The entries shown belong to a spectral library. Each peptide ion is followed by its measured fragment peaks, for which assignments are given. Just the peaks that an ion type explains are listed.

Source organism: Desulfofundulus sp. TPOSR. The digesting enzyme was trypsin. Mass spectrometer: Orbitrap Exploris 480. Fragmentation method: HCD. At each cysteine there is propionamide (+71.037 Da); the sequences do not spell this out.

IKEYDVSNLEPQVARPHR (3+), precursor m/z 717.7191
> 175.12 12% y1
> 225.16 2% b2-NH3
> 242.19 16% b2
> 353.22 2% b3-H2O
> 371.23 14% b3
> 409.23 4% y3
> 472.27 2% y8-NH3 2+
> 480.78 18% y8 2+
> 534.29 2% b4
> 545.30 4% y9 2+
> 601.84 3% y10 2+
> 649.32 4% b5
> 658.87 6% y11 2+
> 680.02 32% y17 3+
> 702.38 31% y12 2+
> 712.05 5% precursor-NH3 3+
> 748.39 3% b6
> 751.92 34% y13 2+
> 809.43 30% y14 2+
> 882.45 2% y15-NH3 2+
> 890.96 50% y15 2+
> 943.53 6% y8-NH3
> 946.48 11% y16-H2O 2+
> 946.98 16% y16-NH3 2+
> 955.48 100% y16 2+
> 960.55 5% y8
> 1019.53 5% y17 2+
How sure: 99%